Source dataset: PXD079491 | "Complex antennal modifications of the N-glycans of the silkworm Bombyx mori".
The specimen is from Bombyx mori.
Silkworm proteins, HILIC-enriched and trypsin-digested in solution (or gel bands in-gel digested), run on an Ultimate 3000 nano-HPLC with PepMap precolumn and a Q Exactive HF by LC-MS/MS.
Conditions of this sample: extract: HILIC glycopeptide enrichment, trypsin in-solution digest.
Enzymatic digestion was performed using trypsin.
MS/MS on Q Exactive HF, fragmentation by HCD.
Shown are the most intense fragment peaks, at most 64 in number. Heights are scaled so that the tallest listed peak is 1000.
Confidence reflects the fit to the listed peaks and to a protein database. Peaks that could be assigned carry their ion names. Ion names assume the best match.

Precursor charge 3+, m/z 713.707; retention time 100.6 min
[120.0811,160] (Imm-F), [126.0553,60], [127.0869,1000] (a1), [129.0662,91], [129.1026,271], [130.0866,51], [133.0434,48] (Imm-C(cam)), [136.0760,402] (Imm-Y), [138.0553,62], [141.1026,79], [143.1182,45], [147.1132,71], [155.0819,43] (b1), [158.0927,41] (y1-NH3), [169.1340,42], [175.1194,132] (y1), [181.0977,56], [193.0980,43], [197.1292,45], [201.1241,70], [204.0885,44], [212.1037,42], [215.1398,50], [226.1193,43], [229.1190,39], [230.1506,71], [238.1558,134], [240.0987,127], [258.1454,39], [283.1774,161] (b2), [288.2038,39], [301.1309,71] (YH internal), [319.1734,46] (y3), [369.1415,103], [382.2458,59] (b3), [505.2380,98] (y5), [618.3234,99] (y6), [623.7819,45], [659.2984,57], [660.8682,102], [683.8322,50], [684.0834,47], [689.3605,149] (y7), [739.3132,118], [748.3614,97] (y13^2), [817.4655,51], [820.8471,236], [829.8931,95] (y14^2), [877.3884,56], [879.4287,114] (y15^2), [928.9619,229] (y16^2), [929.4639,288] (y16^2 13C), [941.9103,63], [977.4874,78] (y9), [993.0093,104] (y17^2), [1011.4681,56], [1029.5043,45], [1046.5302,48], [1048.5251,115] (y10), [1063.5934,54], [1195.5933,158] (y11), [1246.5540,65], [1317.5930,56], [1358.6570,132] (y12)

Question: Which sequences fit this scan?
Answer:
#1 (cam)-PKVVYHYFAC(cam)KALGESGR, probability 85%